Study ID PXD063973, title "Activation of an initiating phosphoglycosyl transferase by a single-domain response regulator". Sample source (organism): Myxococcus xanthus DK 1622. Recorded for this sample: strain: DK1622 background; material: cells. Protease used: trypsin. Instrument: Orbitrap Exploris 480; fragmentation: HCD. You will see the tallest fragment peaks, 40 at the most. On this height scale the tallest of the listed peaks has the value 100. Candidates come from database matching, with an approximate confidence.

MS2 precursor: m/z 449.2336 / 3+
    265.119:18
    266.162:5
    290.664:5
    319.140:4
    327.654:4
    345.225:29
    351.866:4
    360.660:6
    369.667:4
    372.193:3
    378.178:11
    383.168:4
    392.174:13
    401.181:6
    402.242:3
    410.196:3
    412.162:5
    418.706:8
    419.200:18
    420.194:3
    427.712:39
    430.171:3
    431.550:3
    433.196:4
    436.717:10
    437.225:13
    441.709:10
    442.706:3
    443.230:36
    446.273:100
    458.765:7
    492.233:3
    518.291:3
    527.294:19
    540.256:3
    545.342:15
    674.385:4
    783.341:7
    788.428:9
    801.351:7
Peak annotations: {"a2": 265.12, "internal HK": 266.16, "b5-H2O++": 327.65, "y3": 345.23, "y9+++": 351.87, "b6-H2O++": 392.17, "b6++": 401.18, "b3-H2O": 412.16, "b3": 430.17, "b7-H2O++": 441.71, "p-H2O+++": 443.23, "y4": 446.27, "y8++": 458.77, "b8-H2O++": 492.23, "y9-H2O++": 518.29, "y9++": 527.29, "b4-H2O": 540.26, "y5": 545.34, "y6": 674.39, "b6-H2O": 783.34, "y7": 788.43, "b6": 801.35}
Rank 1: EYHKNEVTIGR [99%]
Elemental formula: C58H92N18O19; Mass error: +0.3 ppm; Backbone bonds with an ion: 7 of 10; Taxon: Myxococcus xanthus; Measured neutral mass: 1344.679 Da